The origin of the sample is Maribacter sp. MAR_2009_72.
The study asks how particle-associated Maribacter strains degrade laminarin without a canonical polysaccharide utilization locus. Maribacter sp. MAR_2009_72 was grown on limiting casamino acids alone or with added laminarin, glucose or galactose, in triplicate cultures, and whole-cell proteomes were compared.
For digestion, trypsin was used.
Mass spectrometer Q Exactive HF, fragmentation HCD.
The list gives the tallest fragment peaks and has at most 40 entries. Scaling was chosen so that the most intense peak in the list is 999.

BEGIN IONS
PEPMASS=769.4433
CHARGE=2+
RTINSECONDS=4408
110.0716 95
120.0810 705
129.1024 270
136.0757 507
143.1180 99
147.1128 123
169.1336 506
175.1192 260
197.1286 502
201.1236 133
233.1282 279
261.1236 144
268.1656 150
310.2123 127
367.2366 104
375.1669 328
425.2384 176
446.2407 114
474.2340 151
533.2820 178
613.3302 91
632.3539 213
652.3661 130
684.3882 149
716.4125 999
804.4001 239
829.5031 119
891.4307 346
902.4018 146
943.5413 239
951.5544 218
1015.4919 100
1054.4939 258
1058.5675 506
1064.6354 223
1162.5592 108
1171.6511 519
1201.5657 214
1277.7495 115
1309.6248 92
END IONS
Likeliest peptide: GLPVIDNIPIVTMR (0.99)
Calculated monoisotopic mass: 1536.8698 Da; Precursor error: +1.5 ppm; Cleavages seen: 8 of 13
What each peak is: {"y6": 716.4125, "y10": 1171.6511, "y9": 1058.5675, "y1": 175.1192, "y8": 943.5413, "PVID internal": 425.2384, "b3": 268.1656, "y12(2+)": 684.3882, "PVIDNI internal": 652.3661, "LPV internal": 310.2123, "y7": 829.5031, "b4": 367.2366, "a2": 143.1180}